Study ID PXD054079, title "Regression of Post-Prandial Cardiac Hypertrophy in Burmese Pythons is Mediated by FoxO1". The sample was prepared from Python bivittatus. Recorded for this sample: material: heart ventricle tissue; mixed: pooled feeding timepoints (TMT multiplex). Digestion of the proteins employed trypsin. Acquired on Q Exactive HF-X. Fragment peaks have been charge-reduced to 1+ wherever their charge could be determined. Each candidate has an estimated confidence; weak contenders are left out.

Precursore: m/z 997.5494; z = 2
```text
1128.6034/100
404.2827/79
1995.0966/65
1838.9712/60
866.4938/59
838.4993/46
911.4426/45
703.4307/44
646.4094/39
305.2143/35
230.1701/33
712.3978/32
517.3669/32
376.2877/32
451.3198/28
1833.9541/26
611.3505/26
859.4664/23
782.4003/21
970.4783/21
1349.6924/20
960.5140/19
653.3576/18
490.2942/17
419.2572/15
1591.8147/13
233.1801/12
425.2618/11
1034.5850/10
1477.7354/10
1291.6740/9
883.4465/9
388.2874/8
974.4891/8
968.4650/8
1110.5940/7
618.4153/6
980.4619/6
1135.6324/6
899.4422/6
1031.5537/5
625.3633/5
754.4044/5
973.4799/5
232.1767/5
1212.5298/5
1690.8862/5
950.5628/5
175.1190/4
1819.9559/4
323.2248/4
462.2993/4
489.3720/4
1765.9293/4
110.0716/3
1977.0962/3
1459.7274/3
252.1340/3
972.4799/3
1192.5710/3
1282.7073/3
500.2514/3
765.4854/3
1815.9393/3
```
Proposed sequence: (+304.21)-VLEGYPATFTC(+57.02)K(+304.21)
Confidence in the match: secure
Mods: a TMTpro tag on the N-terminus, carbamidomethylation on C11 and a TMTpro tag on K12
Elemental formula: C79[13C]14H146N16[15N]4O25S
Precursor mass error: +0.1 ppm
Cleavages seen: 11 of 11
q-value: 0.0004
From protein: Myopalladin (MYPN, A0A9F5MU78)
Position in protein: 998-1009
Protein's organism: Python bivittatus
Precursor neutral mass: 1993.084 Da
Residues the ladder does not order: none
Explained peaks:
```text
1128.6034/100 "y7"
404.2827/79 "b1"
1995.0966/65 "?"
1838.9712/60 "?"
866.4938/59 "b5"
838.4993/46 "a5"
911.4426/45 "?"
703.4307/44 "b4"
646.4094/39 "b3"
305.2143/35 "intact tag"
230.1701/33 "?"
712.3978/32 "y3"
517.3669/32 "b2"
376.2877/32 "a1"
451.3198/28 "y1"
1833.9541/26 "?"
611.3505/26 "y2"
859.4664/23 "y4"
782.4003/21 "?"
970.4783/21 "?"
1349.6924/20 "?"
960.5140/19 "y5"
653.3576/18 "?"
490.2942/17 "?"
419.2572/15 "?"
1591.8147/13 "?"
233.1801/12 "?"
425.2618/11 "?"
1034.5850/10 "b7"
1477.7354/10 "y10"
1291.6740/9 "y8"
883.4465/9 "?"
388.2874/8 "?"
974.4891/8 "?"
968.4650/8 "?"
1110.5940/7 "y7-H2O"
618.4153/6 "a3"
980.4619/6 "?"
1135.6324/6 "b8"
899.4422/6 "?"
1031.5537/5 "y6"
625.3633/5 "?"
754.4044/5 "?"
973.4799/5 "?"
232.1767/5 "?"
1212.5298/5 "?"
1690.8862/5 "?"
950.5628/5 "?"
175.1190/4 "?"
1819.9559/4 "?"
323.2248/4 "?"
462.2993/4 "?"
489.3720/4 "a2"
1765.9293/4 "?"
110.0716/3 "?"
1977.0962/3 "?"
1459.7274/3 "y10-H2O"
252.1340/3 "?"
972.4799/3 "?"
1192.5710/3 "?"
1282.7073/3 "b9"
500.2514/3 "?"
765.4854/3 "?"
1815.9393/3 "?"
```